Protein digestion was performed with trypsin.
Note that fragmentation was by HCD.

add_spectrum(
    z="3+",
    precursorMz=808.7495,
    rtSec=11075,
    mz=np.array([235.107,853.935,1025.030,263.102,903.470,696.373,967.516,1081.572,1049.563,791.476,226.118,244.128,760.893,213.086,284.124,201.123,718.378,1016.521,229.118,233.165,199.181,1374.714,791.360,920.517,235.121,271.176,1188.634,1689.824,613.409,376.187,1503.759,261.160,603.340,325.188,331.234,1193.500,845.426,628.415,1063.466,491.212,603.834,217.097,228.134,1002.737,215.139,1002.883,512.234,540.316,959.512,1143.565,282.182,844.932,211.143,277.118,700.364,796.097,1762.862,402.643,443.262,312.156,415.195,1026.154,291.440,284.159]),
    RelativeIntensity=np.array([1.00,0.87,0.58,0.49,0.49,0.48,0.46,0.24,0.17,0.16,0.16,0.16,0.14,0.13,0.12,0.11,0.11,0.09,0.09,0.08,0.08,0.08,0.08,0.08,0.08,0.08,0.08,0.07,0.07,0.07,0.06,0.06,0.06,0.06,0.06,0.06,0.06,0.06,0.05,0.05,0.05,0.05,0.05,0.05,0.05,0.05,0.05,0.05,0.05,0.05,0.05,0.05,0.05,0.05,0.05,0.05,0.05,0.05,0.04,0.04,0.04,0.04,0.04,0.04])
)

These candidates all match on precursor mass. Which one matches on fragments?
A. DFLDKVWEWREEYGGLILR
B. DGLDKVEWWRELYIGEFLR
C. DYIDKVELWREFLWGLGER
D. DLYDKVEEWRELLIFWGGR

Which one? A, DFLDKVWEWREEYGGLILR.

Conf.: 99%
Assignments: 201.123 [int. LD-CO], 228.134 [int. GGL], 229.118 [int. LD], 233.165 [int. FL-CO], 235.107 [a2], 244.128 [int. DK], 261.160 [int. FL], 263.102 [b2], 271.176 [y2-NH3], 376.187 [b3], 415.195 [int. VWE], 491.212 [b4], 603.340 [y10++], 628.415 [y6], 696.373 [y11++], 700.364 [b6-H2O], 718.378 [b6], 760.893 [y12++], 791.476 [y7], 844.932 [y13-H2O++], 845.426 [y13-NH3++], 853.935 [y13++], 903.470 [y14++], 920.517 [y8], 967.516 [y15++], 1016.521 [y16-NH3++], 1025.030 [y16++], 1049.563 [y9], 1081.572 [y17++], 1188.634 [y10-NH3], 1374.714 [y11-NH3], 1503.759 [y12-NH3], 1689.824 [y13-NH3]